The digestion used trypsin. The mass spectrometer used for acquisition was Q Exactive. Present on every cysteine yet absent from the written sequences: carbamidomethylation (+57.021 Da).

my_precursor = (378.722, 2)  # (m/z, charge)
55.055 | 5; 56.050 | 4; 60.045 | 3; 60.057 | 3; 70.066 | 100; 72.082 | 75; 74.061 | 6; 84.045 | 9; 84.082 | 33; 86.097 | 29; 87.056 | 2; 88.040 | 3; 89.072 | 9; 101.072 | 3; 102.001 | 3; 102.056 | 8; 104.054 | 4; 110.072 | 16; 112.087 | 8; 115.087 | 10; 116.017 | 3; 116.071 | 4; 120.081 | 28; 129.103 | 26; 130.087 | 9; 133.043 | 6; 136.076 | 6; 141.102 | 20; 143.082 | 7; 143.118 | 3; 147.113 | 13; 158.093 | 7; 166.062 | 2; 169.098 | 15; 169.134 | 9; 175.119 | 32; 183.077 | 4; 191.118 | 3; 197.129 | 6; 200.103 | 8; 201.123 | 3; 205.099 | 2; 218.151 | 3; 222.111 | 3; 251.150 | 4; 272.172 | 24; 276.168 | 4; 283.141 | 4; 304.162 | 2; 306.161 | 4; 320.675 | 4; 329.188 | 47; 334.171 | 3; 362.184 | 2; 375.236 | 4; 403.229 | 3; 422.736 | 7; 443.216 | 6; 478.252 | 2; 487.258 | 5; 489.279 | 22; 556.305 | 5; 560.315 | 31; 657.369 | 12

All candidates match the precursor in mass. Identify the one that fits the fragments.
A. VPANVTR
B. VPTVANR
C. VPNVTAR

Answer A: VPANVTR. Matched b and y ions stand at 8 for A, 5 for B and 5 for C.

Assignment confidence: 99%
Assignments:
ion	m/z
immonium P	70.066
immonium V	72.082
immonium T	74.061
immonium N	87.056
immonium R-NH3	112.087
int. PA-CO	141.102
y1-NH3	158.093
int. PA	169.098
a2	169.134
y1	175.119
b2	197.129
int. VT	201.123
y2	276.168
int. PAN	283.141
y6-NH3^2	320.675
y6^2	329.188
y3	375.236
y4	489.279
y5	560.315
y6	657.369